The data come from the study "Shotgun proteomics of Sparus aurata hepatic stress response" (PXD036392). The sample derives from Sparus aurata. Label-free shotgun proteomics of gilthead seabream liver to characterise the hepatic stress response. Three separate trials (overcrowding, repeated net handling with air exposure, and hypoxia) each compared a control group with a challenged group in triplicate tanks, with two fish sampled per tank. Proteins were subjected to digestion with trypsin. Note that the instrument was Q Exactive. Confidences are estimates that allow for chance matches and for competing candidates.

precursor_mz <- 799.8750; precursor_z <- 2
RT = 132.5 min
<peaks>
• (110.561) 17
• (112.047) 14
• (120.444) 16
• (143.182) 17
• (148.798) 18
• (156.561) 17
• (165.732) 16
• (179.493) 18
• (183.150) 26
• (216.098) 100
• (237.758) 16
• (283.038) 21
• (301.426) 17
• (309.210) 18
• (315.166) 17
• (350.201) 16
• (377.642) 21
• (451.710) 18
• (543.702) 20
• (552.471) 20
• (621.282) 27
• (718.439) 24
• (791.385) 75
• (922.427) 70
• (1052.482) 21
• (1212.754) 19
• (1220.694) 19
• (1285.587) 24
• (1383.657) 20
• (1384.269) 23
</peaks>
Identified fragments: 621.282: y4+ | 791.385: y6+ +GI | 922.427: y7+ +M | 1383.657: y11+ | 216.098: b2+ +SQ | 315.166: b3+ +V
Match: SQVTNFMGIEWMR
Certainty: fairly confident
Modifications: none
Share of listed intensity explained: 40%
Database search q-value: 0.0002
Source protein: Glycine amidinotransferase (GATM, A0A671XX23)
Location: 270-282
Protein's organism: Sparus aurata
Measured neutral mass: 1597.735 Da
Order taken from the database: S1-Q2, T4-F6, G8-I9, E10-R13